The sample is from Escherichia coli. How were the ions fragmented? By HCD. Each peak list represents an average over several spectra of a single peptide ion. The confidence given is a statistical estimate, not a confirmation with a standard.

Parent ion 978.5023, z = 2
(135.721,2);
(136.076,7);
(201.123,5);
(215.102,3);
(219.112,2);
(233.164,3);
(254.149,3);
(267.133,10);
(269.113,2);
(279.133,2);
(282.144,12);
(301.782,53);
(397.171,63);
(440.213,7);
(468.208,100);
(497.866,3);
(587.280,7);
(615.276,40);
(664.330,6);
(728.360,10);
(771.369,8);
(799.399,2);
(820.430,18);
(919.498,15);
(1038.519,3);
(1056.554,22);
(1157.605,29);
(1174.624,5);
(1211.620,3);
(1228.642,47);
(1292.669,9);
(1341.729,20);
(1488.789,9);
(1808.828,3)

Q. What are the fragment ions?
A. y2+ = 267.13; y6+ = 664.33; y7+ = 820.43; y8+ = 919.50; y9+ = 1056.55; y10+ = 1157.61; y11+ = 1228.64; y12+ = 1341.73; y13+ = 1488.79; b3+ = 282.14; b4+ = 397.17; b5+ = 468.21; b6+ = 615.28; b7+ = 728.36; b8+ = 799.40; b12+ = 1292.67; y11-NH3+ = 1211.62; a3+ = 254.15; a5+ = 440.21; a6+ = 587.28; internal VT = 201.12; internal VD = 215.10; internal AF = 219.11

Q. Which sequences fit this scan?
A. Q(pyro)AVDAFIATHVRPNSVTF
Reliability: 99%

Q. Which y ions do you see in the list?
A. y2, y6, y7, y8, y9, y10, y11, y12 and y13.

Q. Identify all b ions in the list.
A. b3, b4, b5, b6, b7, b8 and b12.

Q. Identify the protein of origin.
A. Ribonucleoside-diphosphate reductase 2 subunit alpha (nrdE, P39452), residues 39 to 56.